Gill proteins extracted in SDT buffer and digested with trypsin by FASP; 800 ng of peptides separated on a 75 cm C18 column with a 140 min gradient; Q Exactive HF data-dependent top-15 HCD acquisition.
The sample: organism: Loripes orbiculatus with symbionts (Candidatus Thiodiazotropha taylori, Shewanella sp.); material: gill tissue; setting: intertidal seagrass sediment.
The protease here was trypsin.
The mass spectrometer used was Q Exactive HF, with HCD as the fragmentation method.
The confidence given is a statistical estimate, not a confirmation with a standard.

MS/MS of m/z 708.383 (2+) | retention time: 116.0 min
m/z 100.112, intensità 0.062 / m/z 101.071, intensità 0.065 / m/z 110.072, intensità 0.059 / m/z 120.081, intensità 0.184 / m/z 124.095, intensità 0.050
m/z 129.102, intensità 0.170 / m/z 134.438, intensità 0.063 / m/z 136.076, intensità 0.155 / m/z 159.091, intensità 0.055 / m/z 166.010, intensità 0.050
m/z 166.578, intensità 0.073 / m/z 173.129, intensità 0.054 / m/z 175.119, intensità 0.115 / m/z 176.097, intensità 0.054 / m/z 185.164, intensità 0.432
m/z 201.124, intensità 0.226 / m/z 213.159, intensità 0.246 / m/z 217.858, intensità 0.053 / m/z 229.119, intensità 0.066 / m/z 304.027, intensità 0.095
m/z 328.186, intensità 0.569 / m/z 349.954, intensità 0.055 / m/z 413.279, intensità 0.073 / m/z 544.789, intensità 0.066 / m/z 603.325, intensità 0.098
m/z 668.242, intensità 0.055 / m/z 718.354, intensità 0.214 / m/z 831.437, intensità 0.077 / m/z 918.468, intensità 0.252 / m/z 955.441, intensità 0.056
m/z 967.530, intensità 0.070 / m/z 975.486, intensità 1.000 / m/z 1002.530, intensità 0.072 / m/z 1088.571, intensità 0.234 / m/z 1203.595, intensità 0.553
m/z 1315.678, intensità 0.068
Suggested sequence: VLDIGSIDEIWR 99%
Modifications: none | Formula: C64H102N16O20 | Explained intensity: 73% | Backbone bonds with an ion: 8 of 11 | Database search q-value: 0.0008 | Neutral mass: 1414.751 Da | Residues whose order the peaks leave open: V1-L2, E9-W11
Assignments: y(8) (975.486), b(3) (328.186), y(10) (1203.595), a(2) (185.164), y(7) (918.468), b(2) (213.159), y(9) (1088.571), int SI (201.124), y(5) (718.354), y(1) (175.119), y(4) (603.325), y(6) (831.437), y(9)^2+ (544.789), int LD (229.119), imm. W (159.091), int SI-CO (173.129)